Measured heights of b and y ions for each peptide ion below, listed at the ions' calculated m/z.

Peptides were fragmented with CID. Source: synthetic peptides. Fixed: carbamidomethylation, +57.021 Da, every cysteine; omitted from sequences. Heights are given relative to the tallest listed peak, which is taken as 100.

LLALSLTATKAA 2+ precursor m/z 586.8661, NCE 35
1083.677 (2) b11
1012.640 (24) b10
946.557 (8) y10
884.545 (7) b9
875.520 (2) y9
783.497 (4) b8
762.436 (8) y8
712.460 (3) b7
675.404 (3) y7
611.413 (8) b6
562.320 (8) y6
542.342 (100) b11 2+
530.324 (3) y11 2+
506.824 (45) b10 2+
498.329 (10) b5
473.782 (2) y10 2+
461.272 (4) y5
411.297 (5) b4
390.235 (3) y4
298.213 (4) b3
289.187 (3) y3
227.175 (4) b2

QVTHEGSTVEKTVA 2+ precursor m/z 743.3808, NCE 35
1258.627 (4) y12
1196.591 (4) b11
1157.580 (3) y11
1068.496 (13) b10
1020.521 (6) y10
939.453 (10) b9
891.478 (7) y9
840.385 (3) b8
834.457 (3) y8
698.857 (100) b13 2+
679.352 (13) y13 2+
652.305 (6) b6
649.323 (22) b12 2+
629.817 (7) y12 2+
598.799 (10) b11 2+
595.283 (7) b5
579.293 (4) y11 2+
547.309 (7) y5
534.751 (3) b10 2+
510.764 (4) y10 2+
466.241 (1) b4
446.243 (19) y9 2+
418.266 (4) y4
370.172 (1) b7 2+
329.182 (6) b3

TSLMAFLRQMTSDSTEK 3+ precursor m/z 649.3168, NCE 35
1179.601 (1) b10
1048.561 (6) b9
1026.441 (17) y9
922.948 (6) y16 2+
920.502 (3) b8
900.419 (3) b16 2+
898.382 (9) y8
879.432 (100) y15 2+
822.890 (94) y14 2+
785.374 (2) b14 2+
767.342 (37) y7
764.401 (5) b7
757.369 (88) y13 2+
741.858 (2) b13 2+
721.851 (57) y12 2+
684.344 (1) b12 2+
666.294 (20) y6
640.828 (15) b11 2+
591.775 (34) y10 2+
590.304 (12) b10 2+
579.262 (6) y5
524.784 (21) b9 2+
513.724 (3) y9 2+
504.249 (9) b5
464.235 (7) y4
460.755 (18) b8 2+
449.695 (2) y8 2+
433.212 (7) b4
384.175 (2) y7 2+
377.203 (1) y3
302.171 (9) b3
189.087 (3) b2

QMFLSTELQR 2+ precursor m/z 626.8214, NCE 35
1078.524 (3) b9
993.536 (37) y8
846.468 (33) y7
837.381 (3) b7
733.384 (100) y6
646.352 (40) y5
607.291 (7) b5
562.792 (10) y9 2+
545.304 (20) y4
520.259 (13) b4
497.272 (13) y8 2+
416.262 (20) y3
407.175 (17) b3
367.196 (7) y6 2+
303.178 (13) y2
260.106 (10) b2